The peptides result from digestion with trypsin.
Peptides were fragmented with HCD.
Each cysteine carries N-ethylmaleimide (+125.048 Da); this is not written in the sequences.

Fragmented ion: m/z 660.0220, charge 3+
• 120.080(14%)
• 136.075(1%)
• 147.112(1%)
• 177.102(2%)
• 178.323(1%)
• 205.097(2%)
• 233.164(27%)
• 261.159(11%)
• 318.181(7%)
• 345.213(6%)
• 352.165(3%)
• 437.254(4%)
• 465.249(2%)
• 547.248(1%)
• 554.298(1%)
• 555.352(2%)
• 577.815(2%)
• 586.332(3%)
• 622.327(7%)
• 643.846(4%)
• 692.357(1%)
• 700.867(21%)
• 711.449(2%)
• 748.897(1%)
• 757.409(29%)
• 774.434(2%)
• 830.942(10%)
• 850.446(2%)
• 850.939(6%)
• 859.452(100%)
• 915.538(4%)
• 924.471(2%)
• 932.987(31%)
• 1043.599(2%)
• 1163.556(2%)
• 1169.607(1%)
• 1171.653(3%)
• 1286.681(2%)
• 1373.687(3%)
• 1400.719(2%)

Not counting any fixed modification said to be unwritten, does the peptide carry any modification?
The answer is no.

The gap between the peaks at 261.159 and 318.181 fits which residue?
The gap amounts to 57.022; the matching residue is glycine (G) at residue mass 57.021.

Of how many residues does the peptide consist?
The peptide is 17 residues long.

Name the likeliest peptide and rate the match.
#1 IFGFLNDQQGFRPLPTK: very strong, 99%

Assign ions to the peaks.
120.080 [imm. F]; 147.112 [y1]; 177.102 [int. FG-28]; 205.097 [int. FG]; 233.164 [a2]; 261.159 [b2]; 318.181 [b3]; 345.213 [y3]; 352.165 [int. FGF]; 437.254 [a4]; 465.249 [b4]; 554.298 [y14^3]; 555.352 [y5]; 577.815 [y10-17^2]; 586.332 [y10^2]; 622.327 [y16^3]; 643.846 [y11^2]; 692.357 [y12-17^2]; 700.867 [y12^2]; 711.449 [y6]; 748.897 [y13-17^2]; 757.409 [y13^2]; 830.942 [y14^2]; 850.446 [y15-18^2]; 850.939 [y15-17^2]; 859.452 [y15^2]; 915.538 [y8]; 924.471 [y16-17^2]; 932.987 [y16^2]; 1043.599 [y9]; 1171.653 [y10]; 1286.681 [y11]; 1400.719 [y12]